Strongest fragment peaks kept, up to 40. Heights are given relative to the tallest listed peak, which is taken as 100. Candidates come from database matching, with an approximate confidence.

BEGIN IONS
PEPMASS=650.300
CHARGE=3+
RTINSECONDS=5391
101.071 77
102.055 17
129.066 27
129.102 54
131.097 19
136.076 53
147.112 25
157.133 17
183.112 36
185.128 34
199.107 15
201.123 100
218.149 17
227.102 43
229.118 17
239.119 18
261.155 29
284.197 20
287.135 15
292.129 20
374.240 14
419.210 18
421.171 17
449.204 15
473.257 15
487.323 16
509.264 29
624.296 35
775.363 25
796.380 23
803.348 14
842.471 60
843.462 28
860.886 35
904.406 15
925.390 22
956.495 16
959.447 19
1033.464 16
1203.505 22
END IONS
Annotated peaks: {"147.112": "y1 +K", "218.149": "y2 +A", "624.296": "y5 +DYQ", "796.380": "y7 +TA", "959.447": "y8 +Y", "1203.505": "y10 +DE", "860.886": "y14^2", "229.118": "b2 +EV", "129.102": "y1-H2O", "803.348": "y13-H2O^2", "102.055": "a1", "201.123": "a2", "101.071": "immonium Q", "136.076": "immonium Y"}
Peptide: EVPEYKDEYTADYQAK (prob. 99%)
Mods: none
Elemental formula: C87H125N19O32
Calculated monoisotopic mass: 1947.8738 Da
Share of listed intensity explained: 46%
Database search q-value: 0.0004
Protein match: Uncharacterized protein (LOC112273421, A9T1X0)
Organism: Physcomitrium patens
Measured neutral mass: 1947.878 Da

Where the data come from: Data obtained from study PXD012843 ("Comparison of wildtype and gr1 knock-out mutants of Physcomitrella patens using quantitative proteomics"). The sample was taken from Physcomitrium patens. Conditions of this sample: material: protonema; treatment: high light; time: 1 h; mixed genotypes: wild type background (plastid roGFP2 sensor line) and gr1 knockout. Peptides were produced with trypsin as the protease. Acquisition: HCD on Q Exactive.